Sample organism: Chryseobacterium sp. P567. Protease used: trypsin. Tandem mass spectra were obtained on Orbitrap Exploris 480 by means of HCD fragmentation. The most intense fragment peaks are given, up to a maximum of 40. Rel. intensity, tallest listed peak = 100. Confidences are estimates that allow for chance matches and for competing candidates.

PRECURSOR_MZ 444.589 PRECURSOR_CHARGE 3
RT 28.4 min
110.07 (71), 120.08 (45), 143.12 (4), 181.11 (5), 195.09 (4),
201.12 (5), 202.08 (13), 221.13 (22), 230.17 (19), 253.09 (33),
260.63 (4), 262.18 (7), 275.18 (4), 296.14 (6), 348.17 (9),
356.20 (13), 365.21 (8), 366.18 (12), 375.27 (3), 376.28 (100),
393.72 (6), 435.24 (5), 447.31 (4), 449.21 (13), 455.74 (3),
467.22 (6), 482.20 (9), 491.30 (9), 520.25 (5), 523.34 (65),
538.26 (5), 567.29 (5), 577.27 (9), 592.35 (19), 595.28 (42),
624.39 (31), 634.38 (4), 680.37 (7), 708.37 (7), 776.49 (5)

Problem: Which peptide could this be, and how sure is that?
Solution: HDITAGLTFK[TMT6plex], 0.99

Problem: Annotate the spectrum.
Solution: 376.28 (y1) | 523.34 (y2) | 262.18 (y2++) | 624.39 (y3) | 253.09 (b2) | 366.18 (b3) | 467.22 (b4) | 538.26 (b5) | 595.28 (b6) | 708.37 (b7) | 776.49 (y5-H2O) | 348.17 (b3-H2O) | 449.21 (b4-H2O) | 520.25 (b5-H2O) | 260.63 (b5-H2O++) | 577.27 (b6-H2O) | 567.29 (a6) | 680.37 (a7) | 110.07 (Imm-H) | 120.08 (Imm-F) | 230.17 (intact tag)

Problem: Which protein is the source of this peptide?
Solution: TonB-dependent receptor (EG352_20275, A0AAD0Z3Y7, Chryseobacterium indologenes), residues 342 to 351; number of other genes with the same peptide: 1.

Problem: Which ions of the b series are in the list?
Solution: b2, b3, b4, b5, b6 and b7.